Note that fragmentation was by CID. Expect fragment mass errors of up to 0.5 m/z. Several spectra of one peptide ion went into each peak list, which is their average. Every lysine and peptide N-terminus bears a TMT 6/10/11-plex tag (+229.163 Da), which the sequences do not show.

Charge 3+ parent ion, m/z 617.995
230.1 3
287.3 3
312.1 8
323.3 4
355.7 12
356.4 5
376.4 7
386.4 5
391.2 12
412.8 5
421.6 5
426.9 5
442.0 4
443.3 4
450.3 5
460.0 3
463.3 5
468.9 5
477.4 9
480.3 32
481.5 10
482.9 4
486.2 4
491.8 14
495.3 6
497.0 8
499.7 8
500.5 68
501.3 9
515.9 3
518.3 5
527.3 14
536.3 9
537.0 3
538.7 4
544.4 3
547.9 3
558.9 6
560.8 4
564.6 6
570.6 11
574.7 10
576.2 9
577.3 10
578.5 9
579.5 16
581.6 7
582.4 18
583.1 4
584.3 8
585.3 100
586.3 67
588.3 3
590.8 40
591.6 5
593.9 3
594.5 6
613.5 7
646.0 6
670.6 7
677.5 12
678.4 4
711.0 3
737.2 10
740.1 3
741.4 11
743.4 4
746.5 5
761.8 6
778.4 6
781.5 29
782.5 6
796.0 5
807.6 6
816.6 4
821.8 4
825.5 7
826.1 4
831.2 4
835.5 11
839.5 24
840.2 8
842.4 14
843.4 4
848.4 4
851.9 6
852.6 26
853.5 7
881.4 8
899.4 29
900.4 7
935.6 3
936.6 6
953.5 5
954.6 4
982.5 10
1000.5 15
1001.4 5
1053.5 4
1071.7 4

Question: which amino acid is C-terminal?
R (arginine).

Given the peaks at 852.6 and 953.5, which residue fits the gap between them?
The gap is 100.9, which matches threonine (T), residue mass 101.0.

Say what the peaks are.
y2+ 312.1, b2+ 386.4, b7++ 391.2, b3+ 443.3, y8++ 450.3, y4-NH3+ 463.3, b9++ 477.4, y4+ 480.3, y4+ 13C 481.5, y9-H2O++ 491.8, b4+ or y9++ 500.5, y10-H2O++ 527.3, y10++ 536.3, y5-NH3+ 577.3, b5+ 613.5, y6+ 741.4, b7+ 781.5, b7+ 13C 782.5, b16++ 839.5, y7+ 842.4, y7+ 13C 843.4, b8+ 852.6, b8+ 13C 853.5, y8+ 899.4, y8+ 13C 900.4, b9+ 953.5, b9+ 13C 954.6, y9-H2O+ 982.5, y9+ 1000.5, y9+ 13C 1001.4

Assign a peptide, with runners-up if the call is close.
GVGGLPAATGTM[+15.9949]NPAHR, firm